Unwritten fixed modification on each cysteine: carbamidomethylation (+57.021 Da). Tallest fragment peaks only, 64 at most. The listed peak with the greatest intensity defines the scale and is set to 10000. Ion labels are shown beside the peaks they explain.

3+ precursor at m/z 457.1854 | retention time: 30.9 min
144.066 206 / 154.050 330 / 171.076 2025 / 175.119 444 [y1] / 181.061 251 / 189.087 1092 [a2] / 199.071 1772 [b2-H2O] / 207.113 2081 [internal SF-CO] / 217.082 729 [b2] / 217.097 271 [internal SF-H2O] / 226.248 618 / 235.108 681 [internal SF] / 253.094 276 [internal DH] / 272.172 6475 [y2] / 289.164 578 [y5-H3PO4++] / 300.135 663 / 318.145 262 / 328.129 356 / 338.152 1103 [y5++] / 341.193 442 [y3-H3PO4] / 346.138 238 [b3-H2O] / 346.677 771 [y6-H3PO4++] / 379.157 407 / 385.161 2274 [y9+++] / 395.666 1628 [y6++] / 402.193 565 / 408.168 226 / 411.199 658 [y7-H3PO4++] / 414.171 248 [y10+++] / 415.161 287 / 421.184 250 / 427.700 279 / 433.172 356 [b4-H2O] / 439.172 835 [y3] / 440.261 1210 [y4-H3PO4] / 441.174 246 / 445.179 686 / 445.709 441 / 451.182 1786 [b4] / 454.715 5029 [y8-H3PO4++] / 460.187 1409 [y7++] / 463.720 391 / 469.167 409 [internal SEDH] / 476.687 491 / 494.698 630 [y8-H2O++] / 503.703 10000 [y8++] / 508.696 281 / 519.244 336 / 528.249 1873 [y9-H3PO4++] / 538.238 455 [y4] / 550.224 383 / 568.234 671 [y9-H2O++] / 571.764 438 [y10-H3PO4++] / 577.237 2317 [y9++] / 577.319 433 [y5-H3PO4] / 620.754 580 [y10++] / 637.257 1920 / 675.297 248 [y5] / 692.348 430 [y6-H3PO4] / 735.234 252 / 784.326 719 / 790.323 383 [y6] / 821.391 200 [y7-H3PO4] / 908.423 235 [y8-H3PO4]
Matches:
1. ESFSEDHVS(ph)PR - near certain
Formula: C54H81N16O24P | Calculated monoisotopic mass: 1368.5347 Da | Bonds covered: 10 of 10 | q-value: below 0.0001 | Order taken from the database: none

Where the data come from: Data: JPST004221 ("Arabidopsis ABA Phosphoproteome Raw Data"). Sample: Arabidopsis thaliana. Recorded for this sample: strain: Col-0; genotype: wild type; material: shoot; treatment: abscisic acid (ABA); dose: 50 µM; time: 90 min; extract: phosphopeptide enrichment (HAMMOC). Proteolysis: trypsin. Fragmentation: HCD; instrument: Q Exactive.